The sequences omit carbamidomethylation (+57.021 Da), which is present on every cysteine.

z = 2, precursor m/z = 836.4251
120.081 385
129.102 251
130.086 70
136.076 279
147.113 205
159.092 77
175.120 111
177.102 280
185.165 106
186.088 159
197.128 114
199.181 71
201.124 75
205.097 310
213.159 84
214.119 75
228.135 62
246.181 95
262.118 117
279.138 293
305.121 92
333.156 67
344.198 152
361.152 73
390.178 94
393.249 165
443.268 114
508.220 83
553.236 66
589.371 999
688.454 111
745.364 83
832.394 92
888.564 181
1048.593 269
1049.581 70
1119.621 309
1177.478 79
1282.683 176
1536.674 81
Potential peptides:
1) GFGQYACSLVPVFVK (confidence 90%)
Modified residues: only the fixed ones
Elemental formula: C79H118N18O20S
Monoisotopic mass: 1670.8490 Da
Bonds covered: 10 of 14
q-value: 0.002
Protein match: Saposin B-type domain-containing protein (PSYICH_LOCUS3014, A0A9P0G9G7)
Species: Psylliodes chrysocephalus
Neutral mass: 1670.836 Da
Residues the ladder does not order: G1-F2, S8-V10, P11-V12
Assignments:
120.081 385 imm. F
129.102 251 y1-H2O
130.086 70 y1-NH3
136.076 279 imm. Y
147.113 205 y1
159.092 77 ?
175.120 111 ?
177.102 280 a2
185.165 106 int(LV-CO)
186.088 159 int(GQ)
197.128 114 int(VP)
199.181 71 ?
201.124 75 int(SL)
205.097 310 b2
213.159 84 int(LV)
214.119 75 ?
228.135 62 ?
246.181 95 y2
262.118 117 b3
279.138 293 ?
305.121 92 ?
333.156 67 int(FGQ)
344.198 152 int(PVF)
361.152 73 int(CSL)
390.178 94 b4
393.249 165 y3
443.268 114 int(VPVF)
508.220 83 ?
553.236 66 b5
589.371 999 y5
688.454 111 ?
745.364 83 ?
832.394 92 ?
888.564 181 y8
1048.593 269 y9
1049.581 70 ?
1119.621 309 y10
1177.478 79 ?
1282.683 176 y11
1536.674 81 ?

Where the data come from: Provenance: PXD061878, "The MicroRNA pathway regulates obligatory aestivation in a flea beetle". Species: Psylliodes chrysocephalus. Digest: trypsin. Mass spectrometer Q Exactive, fragmentation HCD.